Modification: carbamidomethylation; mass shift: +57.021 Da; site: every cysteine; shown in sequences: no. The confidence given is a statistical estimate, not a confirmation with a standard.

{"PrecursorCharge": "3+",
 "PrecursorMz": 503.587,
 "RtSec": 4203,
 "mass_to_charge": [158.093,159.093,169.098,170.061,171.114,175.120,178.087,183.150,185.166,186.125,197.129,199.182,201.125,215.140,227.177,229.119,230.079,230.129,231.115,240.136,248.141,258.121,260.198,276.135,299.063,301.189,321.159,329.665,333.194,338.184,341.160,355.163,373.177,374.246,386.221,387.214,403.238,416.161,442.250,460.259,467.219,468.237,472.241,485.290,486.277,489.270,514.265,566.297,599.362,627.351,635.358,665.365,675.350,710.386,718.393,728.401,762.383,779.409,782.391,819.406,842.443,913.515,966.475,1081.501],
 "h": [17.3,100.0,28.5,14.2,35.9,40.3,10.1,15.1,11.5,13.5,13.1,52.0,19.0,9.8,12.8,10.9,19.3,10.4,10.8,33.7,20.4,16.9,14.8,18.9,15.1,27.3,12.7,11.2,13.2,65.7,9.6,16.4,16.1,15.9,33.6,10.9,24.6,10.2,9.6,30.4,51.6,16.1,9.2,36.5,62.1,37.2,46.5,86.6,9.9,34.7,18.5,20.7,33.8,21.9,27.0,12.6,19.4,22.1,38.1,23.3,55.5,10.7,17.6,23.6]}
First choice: AVEKDFGSWDNIK
Est. probability: 50%
Could also be: AVEKDFGSWDNLK - 50%
Mass alone cannot separate the I and L versions.
Observed mass: 1507.739 Da
Labelled peaks (top candidate): 159.09 -> immonium W; 489.27 -> y(4); 171.11 -> b(2); 675.35 -> y(5); 1081.50 -> y(9); 819.41 -> y(7); 762.38 -> y(6); 966.48 -> y(8); 355.16 -> EKD-H2O internal; 373.18 -> EKD internal; 374.25 -> y(3); 260.20 -> y(2); 329.67 -> y(5)-NH3++; 416.16 -> WDN internal; 472.24 -> y(4)-NH3
Probably mixed in: LRDELTNVVEYR/3 at m/z 502.94, with 175.12 -> y(1); 338.18 -> y(2); 514.27 -> b(4); 566.30 -> y(4); 627.35 -> b(5); 665.37 -> y(5); 728.40 -> b(6); 779.41 -> y(6); 842.44 -> b(7)

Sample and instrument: The sample was prepared from Bombyx mori. Sample details: material: whole animal; time: egg, freshly laid (white); stage: egg. Peptides were generated by digestion with trypsin. How were the spectra acquired? On Orbitrap Exploris 480, using HCD.